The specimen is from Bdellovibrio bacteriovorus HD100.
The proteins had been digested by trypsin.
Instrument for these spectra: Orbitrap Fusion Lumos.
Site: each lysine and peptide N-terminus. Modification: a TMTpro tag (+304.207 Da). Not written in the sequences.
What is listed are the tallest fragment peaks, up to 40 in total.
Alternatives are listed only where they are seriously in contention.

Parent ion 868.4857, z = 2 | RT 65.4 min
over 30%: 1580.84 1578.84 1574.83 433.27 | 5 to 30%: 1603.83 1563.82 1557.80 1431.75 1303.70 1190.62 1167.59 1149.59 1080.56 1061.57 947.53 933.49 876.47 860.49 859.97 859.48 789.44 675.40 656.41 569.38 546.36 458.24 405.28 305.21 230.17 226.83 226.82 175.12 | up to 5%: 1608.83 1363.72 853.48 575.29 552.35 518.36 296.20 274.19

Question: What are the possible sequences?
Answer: QLENSGFSPVVVR
Reliability: 0.99
Next best: none close

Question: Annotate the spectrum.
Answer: 175.12 y1, 274.19 y2, 569.38 y5, 656.41 y6, 860.49 y8, 947.53 y9, 1061.57 y10, 1190.62 y11, 1303.70 y12, 433.27 b1, 546.36 b2, 675.40 b3, 789.44 b4, 876.47 b5, 933.49 b6, 1080.56 b7, 1167.59 b8, 1363.72 b10, 552.35 y5-NH3, 1149.59 b8-H2O, 405.28 a1, 518.36 a2, 859.48 precursor-H2O²⁺, 859.97 precursor-NH3²⁺, 296.20 int PVV, 305.21 whole tag

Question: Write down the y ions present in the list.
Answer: y1, y2, y5, y6, y8, y9, y10, y11 and y12.

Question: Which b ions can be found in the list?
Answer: b1, b2, b3, b4, b5, b6, b7, b8 and b10.

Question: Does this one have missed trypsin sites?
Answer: None present.

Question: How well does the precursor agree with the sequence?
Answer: With a calculated m/z of 868.4867, the error comes to -1.2 ppm.